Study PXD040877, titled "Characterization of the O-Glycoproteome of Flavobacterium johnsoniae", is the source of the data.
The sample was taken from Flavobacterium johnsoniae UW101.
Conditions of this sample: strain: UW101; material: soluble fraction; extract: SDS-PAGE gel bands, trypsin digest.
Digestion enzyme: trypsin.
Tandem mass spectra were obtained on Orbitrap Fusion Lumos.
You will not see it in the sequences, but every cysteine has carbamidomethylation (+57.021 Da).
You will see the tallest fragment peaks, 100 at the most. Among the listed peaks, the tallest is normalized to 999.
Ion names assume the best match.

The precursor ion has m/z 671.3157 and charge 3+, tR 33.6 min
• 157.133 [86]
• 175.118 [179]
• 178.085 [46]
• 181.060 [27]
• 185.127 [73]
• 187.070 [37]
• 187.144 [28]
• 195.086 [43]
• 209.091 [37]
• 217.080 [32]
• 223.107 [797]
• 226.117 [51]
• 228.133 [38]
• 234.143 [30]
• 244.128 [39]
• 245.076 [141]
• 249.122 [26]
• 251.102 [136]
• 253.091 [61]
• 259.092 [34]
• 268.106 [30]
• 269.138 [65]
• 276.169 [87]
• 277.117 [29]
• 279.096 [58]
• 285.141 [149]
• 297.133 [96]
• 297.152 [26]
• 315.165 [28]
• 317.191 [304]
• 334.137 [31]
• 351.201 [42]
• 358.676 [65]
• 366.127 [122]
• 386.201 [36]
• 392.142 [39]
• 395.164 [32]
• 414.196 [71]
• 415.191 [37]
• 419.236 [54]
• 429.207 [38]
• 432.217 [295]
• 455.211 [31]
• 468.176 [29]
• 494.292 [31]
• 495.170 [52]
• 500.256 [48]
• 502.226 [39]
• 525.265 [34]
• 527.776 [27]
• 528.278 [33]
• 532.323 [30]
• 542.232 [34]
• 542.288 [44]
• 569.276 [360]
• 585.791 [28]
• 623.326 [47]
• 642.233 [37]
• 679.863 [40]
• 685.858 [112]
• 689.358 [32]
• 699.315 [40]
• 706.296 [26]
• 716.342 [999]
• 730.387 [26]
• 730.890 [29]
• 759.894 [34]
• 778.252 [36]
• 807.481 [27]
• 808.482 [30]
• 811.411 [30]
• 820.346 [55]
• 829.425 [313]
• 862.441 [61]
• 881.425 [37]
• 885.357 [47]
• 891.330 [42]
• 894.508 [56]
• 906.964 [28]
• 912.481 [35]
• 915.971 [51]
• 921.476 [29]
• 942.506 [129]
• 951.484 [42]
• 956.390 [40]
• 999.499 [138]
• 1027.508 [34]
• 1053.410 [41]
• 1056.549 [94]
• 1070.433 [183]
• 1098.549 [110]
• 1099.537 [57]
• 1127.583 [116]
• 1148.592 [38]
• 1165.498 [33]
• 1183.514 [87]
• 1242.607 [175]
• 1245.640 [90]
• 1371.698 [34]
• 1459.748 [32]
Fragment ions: 175.118 (y1), 187.070 (int. DA), 217.080 (int. DE-CO), 223.107 (a2), 228.133 (int. NL), 244.128 (int. KD), 245.076 (int. DE), 249.122 (int. EF-CO), 251.102 (b2), 253.091 (int. HD), 276.169 (int. FK), 277.117 (int. EF), 279.096 (int. YD), 285.141 (y5++), 315.165 (int. KDA), 317.191 (y3), 358.676 (y6++), 366.127 (b3), 392.142 (int. DEF), 395.164 (int. HDAA), 414.196 (int. DANL), 415.191 (y4-NH3), 429.207 (int. KDAN), 432.217 (y4), 495.170 (b4), 569.276 (y5), 642.233 (b5), 685.858 (y12++), 699.315 (y6-NH3), 716.342 (y6), 811.411 (y7-H2O), 829.425 (y7), 881.425 (y15++), 885.357 (b7), 942.506 (y8), 956.390 (b8), 1053.410 (b9-NH3), 1056.549 (y9), 1070.433 (b9), 1127.583 (y10), 1165.498 (b10-H2O), 1183.514 (b10), 1242.607 (y11)
Sequences that fit: {"SYDEFKDANLIFHDAAR": "confident"}
Mods: none
Theoretical neutral mass: 2010.9436 Da
Precursor mass error: -9.1 ppm
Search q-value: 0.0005
Protein match: 4-diphosphocytidyl-2C-methyl-D-erythritol synthase (Fjoh_2239, A5FHP6)
Species: Flavobacterium johnsoniae
Order not shown by the fragments: S1-Y2